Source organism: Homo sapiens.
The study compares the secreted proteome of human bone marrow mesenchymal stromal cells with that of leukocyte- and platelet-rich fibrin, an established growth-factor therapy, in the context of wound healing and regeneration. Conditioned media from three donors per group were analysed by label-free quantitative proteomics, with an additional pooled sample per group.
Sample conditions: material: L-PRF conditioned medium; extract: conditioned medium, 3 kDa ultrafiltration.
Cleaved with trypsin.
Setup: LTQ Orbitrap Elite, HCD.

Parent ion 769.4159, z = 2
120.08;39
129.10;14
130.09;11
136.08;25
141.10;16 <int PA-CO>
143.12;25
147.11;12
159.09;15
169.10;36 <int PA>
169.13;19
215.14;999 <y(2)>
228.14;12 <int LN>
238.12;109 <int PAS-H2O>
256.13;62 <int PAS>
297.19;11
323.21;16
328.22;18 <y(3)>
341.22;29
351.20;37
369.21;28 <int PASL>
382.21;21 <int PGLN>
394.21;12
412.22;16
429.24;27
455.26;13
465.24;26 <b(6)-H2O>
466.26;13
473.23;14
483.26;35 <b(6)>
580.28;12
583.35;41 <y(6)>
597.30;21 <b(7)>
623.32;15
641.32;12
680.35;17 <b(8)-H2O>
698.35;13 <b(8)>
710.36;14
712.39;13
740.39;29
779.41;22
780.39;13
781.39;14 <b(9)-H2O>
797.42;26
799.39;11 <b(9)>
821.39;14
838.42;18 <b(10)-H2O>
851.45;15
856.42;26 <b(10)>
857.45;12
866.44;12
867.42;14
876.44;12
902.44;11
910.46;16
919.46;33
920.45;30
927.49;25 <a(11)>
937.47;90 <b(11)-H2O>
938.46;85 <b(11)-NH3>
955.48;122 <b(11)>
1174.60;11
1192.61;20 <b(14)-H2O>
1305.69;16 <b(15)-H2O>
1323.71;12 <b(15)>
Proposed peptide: ASGPGLNTTGVPASLPV (prob. 98%)
Mods: none | Elemental formula: C67H112N18O23 | Precursor error: +1.6 ppm | Taxon: Homo sapiens | Neutral mass: 1536.817 Da | Specificity: one end was not made by the enzyme